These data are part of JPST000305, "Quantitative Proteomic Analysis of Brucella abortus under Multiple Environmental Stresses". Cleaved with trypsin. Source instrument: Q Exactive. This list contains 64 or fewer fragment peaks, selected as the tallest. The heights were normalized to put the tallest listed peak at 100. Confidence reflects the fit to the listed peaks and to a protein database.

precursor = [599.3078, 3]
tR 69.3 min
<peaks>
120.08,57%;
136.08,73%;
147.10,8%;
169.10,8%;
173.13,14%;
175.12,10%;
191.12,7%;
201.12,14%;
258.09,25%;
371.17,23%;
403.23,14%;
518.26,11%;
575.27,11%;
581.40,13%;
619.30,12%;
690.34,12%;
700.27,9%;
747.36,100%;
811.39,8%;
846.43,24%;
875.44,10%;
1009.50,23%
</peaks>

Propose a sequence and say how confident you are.
FGLPC(+57.02)IVYVGATDVER
Estimated confidence: firm

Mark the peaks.
y7 at 747.36 | imm. Y at 136.08 | imm. F at 120.08 | int PC(+57.02) at 258.09 | y8 at 846.43 | y9 at 1009.50 | int LPC(+57.02) at 371.17 | y3 at 403.23 | y5 at 619.30 | y6 at 690.34 | y4 at 518.26 | b5 at 575.27 | y1 at 175.12

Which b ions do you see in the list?
b5.

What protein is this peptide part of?
Tryptophan synthase beta chain (trpB, Q57AF0), residues 138 to 153.

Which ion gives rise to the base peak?
At m/z 747.36 the ion is y7, which denotes the last 7 residues (GATDVER), charge 1+.